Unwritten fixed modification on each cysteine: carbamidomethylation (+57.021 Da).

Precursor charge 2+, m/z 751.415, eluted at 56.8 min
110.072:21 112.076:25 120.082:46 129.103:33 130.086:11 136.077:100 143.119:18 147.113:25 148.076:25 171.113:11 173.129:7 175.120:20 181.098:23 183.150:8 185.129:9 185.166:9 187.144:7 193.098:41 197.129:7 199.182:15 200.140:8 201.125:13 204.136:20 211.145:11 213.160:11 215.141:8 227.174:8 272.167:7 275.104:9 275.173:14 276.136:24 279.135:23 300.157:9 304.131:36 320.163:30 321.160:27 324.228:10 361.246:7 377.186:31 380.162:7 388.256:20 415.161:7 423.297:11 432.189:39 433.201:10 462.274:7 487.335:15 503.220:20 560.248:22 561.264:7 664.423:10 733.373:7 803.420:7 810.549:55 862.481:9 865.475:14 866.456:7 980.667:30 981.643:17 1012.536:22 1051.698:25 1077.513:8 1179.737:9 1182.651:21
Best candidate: YK[Formyl]GIFNGFSVTLK
Certainty: uncertain, 55%
Lower-ranked matches: [Formyl]-YKGIFNGFSVTLK - outside chance, 35%
The fragments leave the site open.
Protein match: Solute carrier family 25 member 3 (SLC25A3, Q00325)
Location: 100-112
Species: Homo sapiens
Fragment assignments, taking the likeliest candidate: 147.11 y1, 361.25 y3, 865.48 y8, 1012.54 y9, 1182.65 y11, 320.16 b2, 377.19 b3, 129.10 y1-H2O, 130.09 y1-NH3, 733.37 b6-H2O, 120.08 immonium F, 136.08 immonium Y

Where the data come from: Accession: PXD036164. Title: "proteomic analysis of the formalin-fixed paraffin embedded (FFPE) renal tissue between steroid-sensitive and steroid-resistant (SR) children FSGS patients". organism=Homo sapiens. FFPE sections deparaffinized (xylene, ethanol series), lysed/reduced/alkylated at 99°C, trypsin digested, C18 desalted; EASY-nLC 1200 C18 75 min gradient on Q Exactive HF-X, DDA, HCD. Sample conditions: material: kidney biopsy, formalin-fixed paraffin-embedded; clinical group: focal segmental glomerulosclerosis (children). Digestion was done with trypsin. The technique used to fragment the peptides was HCD.